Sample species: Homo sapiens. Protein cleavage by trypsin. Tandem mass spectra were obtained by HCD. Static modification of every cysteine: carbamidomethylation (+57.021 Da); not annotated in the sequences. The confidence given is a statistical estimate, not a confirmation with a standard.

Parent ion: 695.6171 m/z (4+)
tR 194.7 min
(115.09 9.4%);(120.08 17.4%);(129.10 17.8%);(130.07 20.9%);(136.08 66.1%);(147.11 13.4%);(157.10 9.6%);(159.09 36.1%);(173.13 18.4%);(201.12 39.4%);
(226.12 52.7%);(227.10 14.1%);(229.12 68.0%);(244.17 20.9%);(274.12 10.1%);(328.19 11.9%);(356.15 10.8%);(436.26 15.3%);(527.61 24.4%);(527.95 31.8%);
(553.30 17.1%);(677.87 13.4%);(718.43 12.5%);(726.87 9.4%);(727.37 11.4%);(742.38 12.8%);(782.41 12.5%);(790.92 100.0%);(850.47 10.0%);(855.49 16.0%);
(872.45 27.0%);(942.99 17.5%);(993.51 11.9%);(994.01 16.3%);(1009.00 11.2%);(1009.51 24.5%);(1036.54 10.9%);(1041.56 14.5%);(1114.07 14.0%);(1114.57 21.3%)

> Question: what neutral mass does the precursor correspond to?
Computed: 2778.439 Da. Method: (m/z − 1.00728) × 4.

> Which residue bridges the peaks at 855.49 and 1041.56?
Subtraction gives 186.07, which matches the residue mass of tryptophan (W) (186.08).

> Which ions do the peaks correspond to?
- 147.11: y1+ +K
- 718.43: y6+
- 855.49: y7+ +H
- 1041.56: y8+ +W
- 677.87: y11++ +ELA
- 742.38: y12++ +E
- 790.92: y13++ +P
- 527.61: y13+++
- 872.45: y14++ +Y
- 1009.00: y16++ +SW
- 1114.07: y18++ +PL
- 229.12: b2+ +VE
- 328.19: b3+ +V
- 553.30: b5+ +PQ
- 850.47: b8+ +PLS
- 1036.54: b9+ +W
- 129.10: y1-H2O+
- 782.41: y13-NH3++
- 201.12: a2+
- 226.12: internal PQ
- 227.10: internal PE
- 274.12: internal SW
- 356.15: internal PEE
- 436.26: internal PQPL
- 136.08: imm Y
- 159.09: imm W
- 527.95: y13+++ M+1
- 1009.51: y16++ M+1
- 1114.57: y18++ M+1

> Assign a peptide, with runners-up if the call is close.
{"VEVPQPLSWYPEELAWHTNLSRK": 0.99}